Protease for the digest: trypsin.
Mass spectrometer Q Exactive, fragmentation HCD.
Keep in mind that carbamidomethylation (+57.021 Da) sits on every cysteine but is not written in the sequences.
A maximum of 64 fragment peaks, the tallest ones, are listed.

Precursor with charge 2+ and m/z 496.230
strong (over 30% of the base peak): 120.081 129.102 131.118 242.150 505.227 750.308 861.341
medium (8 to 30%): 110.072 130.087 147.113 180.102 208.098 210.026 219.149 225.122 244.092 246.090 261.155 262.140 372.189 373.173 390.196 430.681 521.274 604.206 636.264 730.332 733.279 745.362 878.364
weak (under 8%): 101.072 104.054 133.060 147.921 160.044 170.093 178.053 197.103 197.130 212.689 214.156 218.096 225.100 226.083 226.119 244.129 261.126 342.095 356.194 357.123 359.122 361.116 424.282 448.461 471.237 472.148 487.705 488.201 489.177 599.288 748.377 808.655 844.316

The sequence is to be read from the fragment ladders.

Precursor at m/z 496.230 and 2+, hence neutral mass 990.445 Da.

With water plus a proton (19.018) as the starting point, the y ladder from the C-terminus reads:
y1 147.113: +128.095 = K
y2 262.140: +115.027 = D
y3 390.196: +128.056 = Q
y4 505.227: +115.031 = D
y5 636.264: +131.037 = M
y6 750.308: +114.044 = N
y7 878.364: +128.056 = Q
From the final y ion to the full peptide (MH+): 113.09 = L/I

The b-ion series, read from the N-terminus, with a start of 1.007 (one proton):
b2 242.150: +241.143 = a gap that fits L/I + Q (order open)
b3 356.194: +114.044 = N
b? 730.332: +374.138 = an unassigned stretch
Delta mass, final b ion to full peptide (MH+ minus water): 243.11 = a gap that fits D + K, or G + W (order open)

We match the spectrum to LQNMDQDK, calculated mass 990.444 Da. Note that the steps do not separate L from I.

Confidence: 0.99
Fragment assignments: y1 147.11, y2 262.14, y3 390.20, y4 505.23, y5 636.26, y6 750.31, y7 878.36, b2 242.15, b3 356.19, b6 730.33, y1-18 129.10, y1-17 130.09, y2-18 244.13, y3-18 372.19, y3-17 373.17, y4-17 488.20, y6-17 733.28, y7-17 861.34, y7-18^2 430.68, b2-17 225.12, a2 214.16, internal NM-28 218.10, internal DQ 244.09, internal NM 246.09, internal DQD 359.12, internal NMD 361.12, internal QNMD 489.18, Imm-Q 101.07, Imm-M 104.05